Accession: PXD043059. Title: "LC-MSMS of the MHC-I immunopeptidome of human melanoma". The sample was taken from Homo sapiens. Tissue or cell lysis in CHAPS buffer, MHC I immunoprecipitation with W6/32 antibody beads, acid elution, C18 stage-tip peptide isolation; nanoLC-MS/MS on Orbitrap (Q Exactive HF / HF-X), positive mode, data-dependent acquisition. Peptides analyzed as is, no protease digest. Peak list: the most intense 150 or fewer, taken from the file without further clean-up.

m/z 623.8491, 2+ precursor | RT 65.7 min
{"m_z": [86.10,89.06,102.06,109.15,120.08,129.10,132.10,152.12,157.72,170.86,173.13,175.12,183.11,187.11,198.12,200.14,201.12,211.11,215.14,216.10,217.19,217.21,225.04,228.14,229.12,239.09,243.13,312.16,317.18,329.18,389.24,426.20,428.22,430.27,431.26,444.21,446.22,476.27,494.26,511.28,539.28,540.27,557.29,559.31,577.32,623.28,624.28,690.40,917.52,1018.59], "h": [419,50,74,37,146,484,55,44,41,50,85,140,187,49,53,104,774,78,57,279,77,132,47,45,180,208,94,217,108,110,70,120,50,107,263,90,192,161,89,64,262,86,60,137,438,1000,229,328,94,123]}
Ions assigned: 132.10 [y1]; 389.24 [y3]; 476.27 [y4]; 577.32 [y5]; 690.40 [y6]; 917.52 [y8]; 1018.59 [y9]; 229.12 [b2]; 444.21 [b4]; 557.29 [b5]; 243.13 [y2-H2O]; 559.31 [y5-H2O]; 211.11 [b2-H2O]; 312.16 [b3-H2O]; 426.20 [b4-H2O]; 539.28 [b5-H2O]; 540.27 [b5-NH3]; 102.06 [a1]; 201.12 [a2]; 200.14 [internal-NI-CO]; 215.14 [internal-IT]; 216.10 [internal-TN]; 228.14 [internal-NI]; 317.18 [internal-TSK]; 329.18 [internal-TNI]; 430.27 [internal-ITSK]; 446.22 [internal-TSKE]; 86.10 [imm L/I]
Candidates, best first: {"EVTNIITSKEL": "99%"}
Chemical formula: C54H95N13O20 | Calculated mass: 1245.6816 Da | Error: +1.6 ppm | Share of listed intensity explained: 58% | Bonds covered: 8 of 10 | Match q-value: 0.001 | Organism: Homo sapiens | Order taken from the database: E1-V2, K9-E10